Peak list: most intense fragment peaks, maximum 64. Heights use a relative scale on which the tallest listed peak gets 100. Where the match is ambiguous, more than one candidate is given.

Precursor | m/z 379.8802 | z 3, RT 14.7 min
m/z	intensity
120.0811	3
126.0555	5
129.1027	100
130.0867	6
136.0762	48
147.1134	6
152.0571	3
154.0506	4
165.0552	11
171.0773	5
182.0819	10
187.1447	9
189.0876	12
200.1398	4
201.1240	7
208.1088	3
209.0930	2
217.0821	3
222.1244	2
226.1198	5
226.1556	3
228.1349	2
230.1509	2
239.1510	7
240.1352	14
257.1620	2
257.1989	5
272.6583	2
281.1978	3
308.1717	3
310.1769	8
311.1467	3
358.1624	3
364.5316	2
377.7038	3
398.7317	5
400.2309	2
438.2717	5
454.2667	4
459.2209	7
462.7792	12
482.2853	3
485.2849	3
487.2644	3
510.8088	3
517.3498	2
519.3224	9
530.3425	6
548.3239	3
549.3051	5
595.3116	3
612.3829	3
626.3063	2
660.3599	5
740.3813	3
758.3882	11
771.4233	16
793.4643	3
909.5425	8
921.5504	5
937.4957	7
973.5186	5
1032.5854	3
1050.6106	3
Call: SEKNIQKKY, probability 0.99
Modifications: none; Precursor mass error: -0.2 ppm; Explained intensity: 25%; Organism: Homo sapiens; Measured neutral mass: 1136.619 Da
Identified fragments:
182.08 y1
310.18 y2
438.27 y3
793.46 y6
921.55 y7
217.08 b2
459.22 b4
548.32 y4-H2O
549.31 y4-NH3
1032.59 y8-H2O
189.09 a2
136.08 imm(Y)

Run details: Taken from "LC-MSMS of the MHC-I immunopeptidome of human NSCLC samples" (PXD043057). The sample analysed here came from Homo sapiens. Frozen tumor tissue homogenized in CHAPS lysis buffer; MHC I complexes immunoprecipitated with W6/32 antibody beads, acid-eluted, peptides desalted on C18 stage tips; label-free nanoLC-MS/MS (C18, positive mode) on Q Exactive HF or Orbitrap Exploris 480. The sample: material: lung tumor tissue; clinical group: non-small cell lung carcinoma; extract: MHC class I immunoprecipitation (W6/32), eluted peptides. These are peptides measured without any protease digest.